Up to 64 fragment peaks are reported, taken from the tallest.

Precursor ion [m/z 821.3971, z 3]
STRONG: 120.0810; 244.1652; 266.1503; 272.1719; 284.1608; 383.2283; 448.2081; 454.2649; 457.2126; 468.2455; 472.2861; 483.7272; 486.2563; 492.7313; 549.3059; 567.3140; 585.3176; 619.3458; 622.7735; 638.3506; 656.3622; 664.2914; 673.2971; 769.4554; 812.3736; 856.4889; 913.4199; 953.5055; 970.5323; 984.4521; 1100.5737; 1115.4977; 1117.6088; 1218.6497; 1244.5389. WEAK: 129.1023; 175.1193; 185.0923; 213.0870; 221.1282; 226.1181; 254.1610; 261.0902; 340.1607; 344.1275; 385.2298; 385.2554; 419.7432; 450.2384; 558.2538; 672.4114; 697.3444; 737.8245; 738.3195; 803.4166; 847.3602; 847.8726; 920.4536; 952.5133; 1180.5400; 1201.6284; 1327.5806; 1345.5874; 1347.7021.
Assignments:
- 769.4554: y7
- 970.5323: y9
- 984.4521: b9
- 856.4889: y8
- 272.1719: y2
- 1117.6088: y10
- 483.7272: b9-H2O^2+
- 664.2914: b12-H2O^2+
- 492.7313: b9^2+
- 1115.4977: b10
- 1218.6497: y11
- 472.2861: y4
- 120.0810: immonium F
- 448.2081: b8-H2O^2+
- 622.7735: b11^2+
- 953.5055: y9-NH3
- 457.2126: b8^2+
- 673.2971: b12^2+
- 812.3736: b7
- 1244.5389: b11
- 913.4199: b8
- 1100.5737: y10-NH3
- 558.2538: b10^2+
- 261.0902: int ME
- 1327.5806: b12-H2O
- 1347.7021: y12
- 738.3195: b13-NH3^2+
- 185.0923: int SP
- 672.4114: y6
- 419.7432: y8-H2O^2+
- 737.8245: b13-H2O^2+
- 847.3602: b15^2+
- 952.5133: y9-H2O
- 697.3444: b6
- 920.4536: b9-CH4SO
- 175.1193: y1
- 1201.6284: y11-NH3
- 254.1610: b2
- 1345.5874: b12
- 1180.5400: b11-CH4SO
- 385.2298: y7^2+
- 385.2554: y3
Matches:
#1 RPM(ox)PAQDTAMETFNSPSLSLPR (99%)
Error: -1.4 ppm; Intensity explained: 72%; Bonds covered: 16 of 21; Source protein: Prickle planar cell polarity protein 3 (PRICKLE3, O43900); Neutral mass: 2461.169 Da; Stretches of unproven order: R1-P2, M3-Q6, S17-L18

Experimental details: Species sampled: Homo sapiens. Precursors were fragmented using HCD.